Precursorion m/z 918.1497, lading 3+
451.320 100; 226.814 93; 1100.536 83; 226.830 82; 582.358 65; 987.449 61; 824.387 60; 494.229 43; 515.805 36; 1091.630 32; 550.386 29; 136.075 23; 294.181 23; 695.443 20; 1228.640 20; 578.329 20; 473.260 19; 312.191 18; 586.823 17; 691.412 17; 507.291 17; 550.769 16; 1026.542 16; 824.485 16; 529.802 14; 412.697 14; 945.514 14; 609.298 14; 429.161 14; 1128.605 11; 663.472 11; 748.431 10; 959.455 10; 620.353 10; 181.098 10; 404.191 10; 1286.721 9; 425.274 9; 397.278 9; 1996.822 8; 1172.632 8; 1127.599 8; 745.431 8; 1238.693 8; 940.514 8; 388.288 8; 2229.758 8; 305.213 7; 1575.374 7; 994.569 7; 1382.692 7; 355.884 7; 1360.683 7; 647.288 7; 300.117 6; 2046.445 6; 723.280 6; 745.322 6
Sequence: [+304.2071]-SGC[+57.0215]TNYLPTLITTSDELMK[+304.2071]
How sure: firm
Modified residues: a TMTpro tag on the N-terminus, carbamidomethylation on C3 and a TMTpro tag on K19; Monoisotopic mass: 2751.4320 Da; Mass error: -1.7 ppm; Explained intensity: 46%; Residues whose order the peaks leave open: S1-C3, T4-N5, P8-I11, S14-D15
Fragment ions:
136.075	immonium Y
294.181	internal-LPT-H2O
305.213	tag ion
312.191	internal-LPT
425.274	internal-LPTL
451.320	y1+
582.358	y2+
609.298	b3+
695.443	y3+
824.387	b5+
824.485	y4+
959.455	a6+
987.449	b6+
1026.542	y6+
1100.536	b7+
1127.599	y7+
1128.605	y7+ iso1
1228.640	y8+

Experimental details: Digest: trypsin. The instrument used was Orbitrap Fusion Lumos.